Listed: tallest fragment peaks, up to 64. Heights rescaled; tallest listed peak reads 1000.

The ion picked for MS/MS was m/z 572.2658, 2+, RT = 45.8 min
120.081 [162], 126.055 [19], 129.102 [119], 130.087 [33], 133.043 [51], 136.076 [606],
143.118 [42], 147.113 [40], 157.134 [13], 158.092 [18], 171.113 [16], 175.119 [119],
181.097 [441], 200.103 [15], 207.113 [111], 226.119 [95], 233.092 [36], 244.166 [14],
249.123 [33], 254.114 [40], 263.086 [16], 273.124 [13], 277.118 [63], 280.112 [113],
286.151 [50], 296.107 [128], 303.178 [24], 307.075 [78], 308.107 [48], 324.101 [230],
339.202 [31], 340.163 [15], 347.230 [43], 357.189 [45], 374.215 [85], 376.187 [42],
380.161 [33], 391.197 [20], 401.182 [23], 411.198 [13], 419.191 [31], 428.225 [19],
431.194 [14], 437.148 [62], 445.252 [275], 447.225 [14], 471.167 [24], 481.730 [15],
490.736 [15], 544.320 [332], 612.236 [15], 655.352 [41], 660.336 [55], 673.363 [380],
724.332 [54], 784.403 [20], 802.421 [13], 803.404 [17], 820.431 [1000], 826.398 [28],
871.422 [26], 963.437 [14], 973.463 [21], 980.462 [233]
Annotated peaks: y1+ at 175.119, y2+ at 303.178, y3+ at 374.215, y4+ at 445.252, y5+ at 544.320, y6+ at 673.363, y7+ at 820.431, y8+ at 980.462, y8++ at 490.736, b2+ at 324.101, b3+ at 471.167, y1-NH3+ at 158.092, y2-NH3+ at 286.151, y3-NH3+ at 357.189, y4-NH3+ at 428.225, y6-H2O+ at 655.352, y7-H2O+ at 802.421, y7-NH3+ at 803.404, y8-NH3+ at 963.437, y8-H2O++ at 481.730, a2+ at 296.107, VA-CO internal at 143.118, VA internal at 171.113, AQ internal at 200.103, FE-CO internal at 249.123, FE internal at 277.118, C[+57.0215]F-CO internal at 280.112, C[+57.0215]F internal at 308.107, FEV internal at 376.187, C[+57.0215]FE internal at 437.148, FEVA internal at 447.225, imm F at 120.081, imm C(cam) at 133.043, imm Y at 136.076
Peptide matches:
1. YC[+57.0215]FEVAAQR | 99%
Chemical formula: C50H74N14O15S
Calculated mass: 1142.5179 Da
Mass error: -0.7 ppm
Intensity explained: 74%
Backbone bonds with an ion: 8 of 8
Protein match: GDP-fucose protein O-fucosyltransferase 1 (POFUT1, Q9H488)
Residues: 125-133
Organism: Homo sapiens
Neutral mass: 1142.517 Da
Order not fixed by the main ion series: none

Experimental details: Sample origin: Homo sapiens. Sample details: clinical group: histologically normal; time: fetal; material: gut; extract: basic reversed-phase peptide fractionation; method: basic reversed-phase fractionation, LTQ Orbitrap Elite; fraction: 06. Fragmentation by HCD.